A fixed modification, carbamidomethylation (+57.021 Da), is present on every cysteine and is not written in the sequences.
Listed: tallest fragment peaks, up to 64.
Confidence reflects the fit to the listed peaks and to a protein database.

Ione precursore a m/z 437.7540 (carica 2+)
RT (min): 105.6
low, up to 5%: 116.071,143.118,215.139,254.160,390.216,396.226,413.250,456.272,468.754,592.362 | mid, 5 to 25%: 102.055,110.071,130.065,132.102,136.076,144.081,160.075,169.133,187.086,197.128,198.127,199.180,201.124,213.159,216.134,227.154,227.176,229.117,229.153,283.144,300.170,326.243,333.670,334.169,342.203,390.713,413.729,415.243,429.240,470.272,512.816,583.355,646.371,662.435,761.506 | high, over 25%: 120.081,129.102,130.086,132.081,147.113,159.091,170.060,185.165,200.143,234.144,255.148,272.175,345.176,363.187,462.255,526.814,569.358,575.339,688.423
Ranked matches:
1) WLLVESK, probability 0.99
Chemical formula: C42H67N9O11 | Theoretical neutral mass: 873.4960 Da | Backbone bonds with an ion: 6 of 6 | From protein: von Willebrand factor A domain-containing protein 8 (VWA8, A3KMH1) | Position in protein: 1280-1286 | Species: Homo sapiens | Residues the ladder does not order: none
Fragment annotation:
575.339  y(5)
159.091  imm W
272.175  a(2)
234.144  y(2)
688.423  y(6)
129.102  y(1)-H2O
345.176  y(3)-H2O
147.113  y(1)
462.255  y(4)
130.086  y(1)-NH3
363.187  y(3)
185.165  internal LV-CO
213.159  internal LV
300.170  b(2)
429.240  parent-NH3²⁺
216.134  y(2)-H2O
227.176  internal LL
102.055  imm E
342.203  internal LVE
229.117  internal VE
199.180  internal LL-CO
201.124  internal VE-CO
326.243  internal LLV
413.250  b(3)

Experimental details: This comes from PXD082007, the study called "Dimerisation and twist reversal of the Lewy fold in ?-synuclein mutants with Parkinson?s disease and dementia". Species: Homo sapiens. Sample details: material: brain; extract: sarkosyl-insoluble fraction; method: label-free LC-MS/MS, Q Exactive Plus. Proteolysis: trypsin. Fragmentation mode: HCD.